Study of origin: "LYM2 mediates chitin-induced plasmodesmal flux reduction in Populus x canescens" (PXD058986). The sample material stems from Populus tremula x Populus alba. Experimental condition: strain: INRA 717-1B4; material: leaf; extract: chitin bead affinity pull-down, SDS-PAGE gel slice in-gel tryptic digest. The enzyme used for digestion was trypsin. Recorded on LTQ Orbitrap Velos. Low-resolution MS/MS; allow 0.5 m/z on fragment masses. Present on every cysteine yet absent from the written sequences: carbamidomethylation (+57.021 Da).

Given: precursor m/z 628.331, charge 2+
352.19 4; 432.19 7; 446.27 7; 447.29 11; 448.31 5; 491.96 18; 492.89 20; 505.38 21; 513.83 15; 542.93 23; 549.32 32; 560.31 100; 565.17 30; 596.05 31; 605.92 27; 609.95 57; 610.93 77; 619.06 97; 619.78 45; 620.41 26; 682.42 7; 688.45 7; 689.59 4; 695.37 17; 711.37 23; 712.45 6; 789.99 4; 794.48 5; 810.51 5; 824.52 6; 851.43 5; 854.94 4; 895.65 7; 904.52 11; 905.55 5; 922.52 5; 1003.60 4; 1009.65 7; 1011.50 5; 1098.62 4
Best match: FVNALHQNGQK - secure
Modified residues: none; Monoisotopic mass: 1254.6469 Da; Intensity explained: 24%; Cleavages seen: 6 of 10; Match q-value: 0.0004; Measured neutral mass: 1254.647 Da
Interpreted peaks: 432.19 (b4) | 446.27 (y4) | 505.38 (y9 2+) | 619.06 (p-H2O 2+) | 682.42 (b6) | 711.37 (y6) | 712.45 (y6 iso1) | 810.51 (b7) | 824.52 (y7) | 895.65 (y8) | 1009.65 (y9)